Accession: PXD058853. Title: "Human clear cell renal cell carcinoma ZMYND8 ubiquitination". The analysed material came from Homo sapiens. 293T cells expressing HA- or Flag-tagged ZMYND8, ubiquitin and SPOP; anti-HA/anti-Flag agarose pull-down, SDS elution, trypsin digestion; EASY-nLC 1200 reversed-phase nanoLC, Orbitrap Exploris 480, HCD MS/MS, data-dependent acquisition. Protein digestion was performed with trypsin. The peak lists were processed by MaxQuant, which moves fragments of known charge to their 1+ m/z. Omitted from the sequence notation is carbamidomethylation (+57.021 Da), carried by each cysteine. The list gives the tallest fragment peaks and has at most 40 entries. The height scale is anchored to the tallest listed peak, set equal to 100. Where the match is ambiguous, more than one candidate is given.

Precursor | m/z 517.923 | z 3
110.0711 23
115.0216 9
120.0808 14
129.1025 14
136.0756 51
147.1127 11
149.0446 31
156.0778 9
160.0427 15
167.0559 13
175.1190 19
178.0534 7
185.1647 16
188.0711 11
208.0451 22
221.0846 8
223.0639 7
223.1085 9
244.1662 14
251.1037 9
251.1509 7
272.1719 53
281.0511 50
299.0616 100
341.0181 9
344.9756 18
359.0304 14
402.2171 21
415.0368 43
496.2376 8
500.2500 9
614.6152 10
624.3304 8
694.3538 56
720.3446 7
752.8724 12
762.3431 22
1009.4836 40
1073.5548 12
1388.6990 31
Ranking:
1. YSVEHNQLEAHPK (prob. 0.70)
Peaks accounted for:
110.0711: H immonium
129.1025: y1-H2O+
136.0756: Y immonium
147.1127: y1+
223.1085: a2+
244.1662: y2+
251.1037: b2+
1073.5548: y9+
1388.6990: y12+